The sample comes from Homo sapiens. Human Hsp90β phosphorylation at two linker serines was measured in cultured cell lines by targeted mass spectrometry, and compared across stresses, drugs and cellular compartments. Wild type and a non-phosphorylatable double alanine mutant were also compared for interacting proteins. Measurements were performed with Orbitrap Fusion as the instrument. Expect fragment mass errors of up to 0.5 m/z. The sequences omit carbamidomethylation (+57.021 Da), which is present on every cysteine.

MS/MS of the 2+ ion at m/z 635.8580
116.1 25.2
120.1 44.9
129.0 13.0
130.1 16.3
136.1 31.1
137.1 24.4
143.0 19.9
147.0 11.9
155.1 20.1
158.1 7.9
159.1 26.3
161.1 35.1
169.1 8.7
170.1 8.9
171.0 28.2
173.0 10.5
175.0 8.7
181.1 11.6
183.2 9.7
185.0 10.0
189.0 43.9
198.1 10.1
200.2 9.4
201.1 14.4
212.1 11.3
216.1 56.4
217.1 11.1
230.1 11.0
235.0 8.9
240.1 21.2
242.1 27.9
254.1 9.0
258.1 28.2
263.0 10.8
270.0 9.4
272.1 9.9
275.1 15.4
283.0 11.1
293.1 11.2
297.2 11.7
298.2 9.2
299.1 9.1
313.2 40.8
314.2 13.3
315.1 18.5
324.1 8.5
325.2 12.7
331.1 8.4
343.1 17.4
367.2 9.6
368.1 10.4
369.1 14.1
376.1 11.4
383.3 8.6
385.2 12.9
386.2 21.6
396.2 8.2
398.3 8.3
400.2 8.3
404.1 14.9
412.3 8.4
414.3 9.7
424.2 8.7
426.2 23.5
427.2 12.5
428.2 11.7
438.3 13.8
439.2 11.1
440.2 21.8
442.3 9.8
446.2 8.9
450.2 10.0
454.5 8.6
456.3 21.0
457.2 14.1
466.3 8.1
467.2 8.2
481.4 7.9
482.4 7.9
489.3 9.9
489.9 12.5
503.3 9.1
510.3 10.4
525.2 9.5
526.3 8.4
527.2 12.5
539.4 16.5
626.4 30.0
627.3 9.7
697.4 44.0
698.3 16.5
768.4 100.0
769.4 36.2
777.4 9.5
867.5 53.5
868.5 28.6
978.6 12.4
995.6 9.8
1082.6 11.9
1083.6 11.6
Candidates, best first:
- STSQVAASLLASK(+8.01): high
Modified residues: a heavy SILAC label on K13; Formula: C47[13C]6H95N13[15N]2O20; Precursor error: -0.4 ppm; Protein match: CDKN2A-interacting protein (CDKN2AIP, Q9NXV6); Organism: Homo sapiens; Neutral mass: 1269.701 Da; Order not fixed by the main ion series: S1-T2
Fragment assignments:
155.1: y1
161.1: a2
171.0: b2-H2O
189.0: b2
242.1: y2
258.1: b3-H2O
313.2: y3
376.1: a4
386.2: b4-H2O
404.1: b4
426.2: y4
503.3: b5
539.4: y5
626.4: y6
697.4: y7
698.3: y7 M+1
768.4: y8
769.4: y8 M+1
867.5: y9
868.5: y9 M+1
978.6: y10-NH3
995.6: y10
1082.6: y11